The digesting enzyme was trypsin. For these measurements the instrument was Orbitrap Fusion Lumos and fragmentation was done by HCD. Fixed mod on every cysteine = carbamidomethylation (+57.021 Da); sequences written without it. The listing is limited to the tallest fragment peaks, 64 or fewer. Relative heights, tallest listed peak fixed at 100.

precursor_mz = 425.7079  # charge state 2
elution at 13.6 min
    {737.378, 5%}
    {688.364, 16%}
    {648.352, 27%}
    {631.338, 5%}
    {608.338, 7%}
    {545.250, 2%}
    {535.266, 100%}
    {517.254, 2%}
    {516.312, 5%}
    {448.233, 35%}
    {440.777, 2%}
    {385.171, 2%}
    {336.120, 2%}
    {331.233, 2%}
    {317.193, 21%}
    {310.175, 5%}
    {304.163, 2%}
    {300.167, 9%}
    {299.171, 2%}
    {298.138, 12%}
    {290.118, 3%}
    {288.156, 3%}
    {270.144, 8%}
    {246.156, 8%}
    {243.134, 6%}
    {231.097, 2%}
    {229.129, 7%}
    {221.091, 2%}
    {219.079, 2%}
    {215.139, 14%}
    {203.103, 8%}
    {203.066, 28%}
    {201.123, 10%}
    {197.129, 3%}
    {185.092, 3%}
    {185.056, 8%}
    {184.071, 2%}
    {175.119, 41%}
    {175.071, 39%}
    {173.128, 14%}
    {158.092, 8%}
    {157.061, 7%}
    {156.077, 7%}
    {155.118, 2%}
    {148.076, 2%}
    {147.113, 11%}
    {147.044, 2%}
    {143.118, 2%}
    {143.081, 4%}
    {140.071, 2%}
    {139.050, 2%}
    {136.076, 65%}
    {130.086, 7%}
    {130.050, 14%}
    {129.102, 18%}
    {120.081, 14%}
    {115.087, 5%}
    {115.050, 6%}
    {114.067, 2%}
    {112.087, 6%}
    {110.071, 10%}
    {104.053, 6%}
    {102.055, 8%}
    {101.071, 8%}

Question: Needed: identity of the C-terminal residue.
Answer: Arginine (R)

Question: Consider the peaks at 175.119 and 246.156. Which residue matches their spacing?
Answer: The residue matching the gap of 71.037 is alanine (A), residue mass 71.037.

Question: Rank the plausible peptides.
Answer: DSLSMAAR, very high

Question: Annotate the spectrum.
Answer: [(104.053, "Imm-M"), (112.087, "Imm-R-NH3"), (115.087, "internal AA-CO"), (143.081, "internal AA"), (158.092, "y1-NH3"), (173.128, "internal SL-CO"), (175.071, "a2"), (175.119, "y1"), (185.056, "b2-H2O"), (201.123, "internal SL"), (203.066, "b2"), (219.079, "internal SM"), (229.129, "y2-NH3"), (246.156, "y2"), (288.156, "a3"), (290.118, "internal SMA"), (298.138, "b3-H2O"), (300.167, "y3-NH3"), (317.193, "y3"), (385.171, "b4-H2O"), (448.233, "y4"), (517.254, "y5-H2O"), (535.266, "y5"), (648.352, "y6")]

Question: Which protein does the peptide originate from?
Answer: Phosphoribosylformylglycinamidine synthase (PFAS, O15067), residues 804 to 811.

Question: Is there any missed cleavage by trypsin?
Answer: Zero.

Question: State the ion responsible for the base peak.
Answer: That's y5 at m/z 535.266, in other words the last 5 residues (SMAAR), charge 1+.

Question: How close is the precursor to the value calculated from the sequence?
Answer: The mass error is -0.2 ppm, as the calculated m/z is 425.7080.